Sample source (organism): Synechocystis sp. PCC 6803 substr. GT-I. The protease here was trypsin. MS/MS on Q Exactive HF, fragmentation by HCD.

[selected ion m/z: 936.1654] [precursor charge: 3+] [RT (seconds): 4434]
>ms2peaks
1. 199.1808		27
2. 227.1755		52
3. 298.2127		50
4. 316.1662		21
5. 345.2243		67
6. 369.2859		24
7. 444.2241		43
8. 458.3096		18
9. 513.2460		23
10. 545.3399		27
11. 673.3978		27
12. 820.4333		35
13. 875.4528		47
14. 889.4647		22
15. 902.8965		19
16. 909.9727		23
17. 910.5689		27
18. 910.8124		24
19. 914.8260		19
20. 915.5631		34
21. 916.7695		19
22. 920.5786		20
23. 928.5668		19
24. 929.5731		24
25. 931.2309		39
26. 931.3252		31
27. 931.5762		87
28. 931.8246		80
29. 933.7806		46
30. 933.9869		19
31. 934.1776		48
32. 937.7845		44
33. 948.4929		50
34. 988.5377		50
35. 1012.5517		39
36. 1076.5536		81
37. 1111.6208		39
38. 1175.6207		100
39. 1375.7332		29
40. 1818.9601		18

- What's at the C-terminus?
  The residue is arginine (R).

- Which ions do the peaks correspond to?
  a2 at 199.1808; b2 at 227.1755; b3 at 298.2127; int PFA at 316.1662; y3 at 345.2243; int PFAQ at 444.2241; y4 at 458.3096; y5 at 545.3399; y6 at 673.3978; y7 at 820.4333; b8 at 875.4528; y16^2 at 909.9727; y8 at 948.4929; b9 at 988.5377; y9-CH4SO at 1012.5517; y9 at 1076.5536; y10-CH4SO at 1111.6208; y10 at 1175.6207; y12 at 1375.7332; y16 at 1818.9601

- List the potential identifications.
  LLAVSDEFLPFAQSIVQQM(+15.99)QSLGLR, 99%

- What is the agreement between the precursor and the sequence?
  The mass error is +0.3 ppm, as the calculated m/z is 936.1651.

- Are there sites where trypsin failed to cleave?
  The peptide contains none.

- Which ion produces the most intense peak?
  The ion y10 gives the peak at m/z 1175.6207; it corresponds to the last 10 residues (VQQMQSLGLR), charge 1+.

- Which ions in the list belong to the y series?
  y3, y4, y5, y6, y7, y8, y9, y10, y12 and y16.